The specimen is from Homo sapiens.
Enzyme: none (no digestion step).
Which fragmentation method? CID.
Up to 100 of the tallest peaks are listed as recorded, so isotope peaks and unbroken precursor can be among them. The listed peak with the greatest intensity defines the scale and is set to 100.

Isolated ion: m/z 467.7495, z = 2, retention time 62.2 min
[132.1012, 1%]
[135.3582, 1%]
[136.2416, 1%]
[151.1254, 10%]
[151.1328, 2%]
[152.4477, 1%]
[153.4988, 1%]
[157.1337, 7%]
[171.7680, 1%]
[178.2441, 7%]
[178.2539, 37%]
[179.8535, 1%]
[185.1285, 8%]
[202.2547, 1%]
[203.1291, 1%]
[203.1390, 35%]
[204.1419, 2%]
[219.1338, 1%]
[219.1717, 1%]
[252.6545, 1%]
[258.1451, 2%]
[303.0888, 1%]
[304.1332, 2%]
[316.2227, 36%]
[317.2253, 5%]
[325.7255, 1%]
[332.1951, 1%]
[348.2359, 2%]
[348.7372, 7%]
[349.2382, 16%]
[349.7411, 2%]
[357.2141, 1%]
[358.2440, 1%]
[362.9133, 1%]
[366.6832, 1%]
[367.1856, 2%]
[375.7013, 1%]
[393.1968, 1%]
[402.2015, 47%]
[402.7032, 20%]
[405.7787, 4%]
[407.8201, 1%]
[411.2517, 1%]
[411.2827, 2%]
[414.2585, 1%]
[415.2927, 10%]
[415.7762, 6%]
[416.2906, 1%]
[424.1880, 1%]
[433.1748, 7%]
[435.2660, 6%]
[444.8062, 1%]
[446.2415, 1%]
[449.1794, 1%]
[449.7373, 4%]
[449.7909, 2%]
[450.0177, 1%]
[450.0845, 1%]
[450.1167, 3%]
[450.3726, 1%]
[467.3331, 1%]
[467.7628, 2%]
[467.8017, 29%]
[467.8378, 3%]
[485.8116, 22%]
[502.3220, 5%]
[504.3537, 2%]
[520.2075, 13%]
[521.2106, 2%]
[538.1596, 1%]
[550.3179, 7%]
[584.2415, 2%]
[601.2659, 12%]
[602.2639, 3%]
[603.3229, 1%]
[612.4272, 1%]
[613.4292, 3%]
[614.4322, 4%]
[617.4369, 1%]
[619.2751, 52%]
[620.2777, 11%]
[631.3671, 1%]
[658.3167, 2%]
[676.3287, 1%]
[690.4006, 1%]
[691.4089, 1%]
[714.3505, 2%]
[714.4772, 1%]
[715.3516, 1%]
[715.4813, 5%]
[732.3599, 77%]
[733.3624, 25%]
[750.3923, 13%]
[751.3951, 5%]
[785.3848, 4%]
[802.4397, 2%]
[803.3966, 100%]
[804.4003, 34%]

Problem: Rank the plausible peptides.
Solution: GVM[+15.9949]ESVIAL (almost certain, 99%)

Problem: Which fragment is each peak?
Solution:
- y1, 132.1012
- y2-H2O, 185.1285
- y2, 203.1390
- y2 isotope, 204.1419
- b3, 304.1332
- y3, 316.2227
- y3 isotope, 317.2253
- y4, 415.2927
- b4, 433.1748
- y5, 502.3220
- b5, 520.2075
- b5 isotope, 521.2106
- b6-H2O, 601.2659
- b6-H2O isotope, 602.2639
- b6, 619.2751
- b6 isotope, 620.2777
- y6, 631.3671
- b7-H2O, 714.3505
- b7-H2O isotope, 715.3516
- b7, 732.3599
- b7 isotope, 733.3624
- b8-H2O, 785.3848
- b8, 803.3966
- b8 isotope, 804.4003

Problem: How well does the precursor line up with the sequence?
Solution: The expected m/z is 467.7493, making the error +0.4 ppm.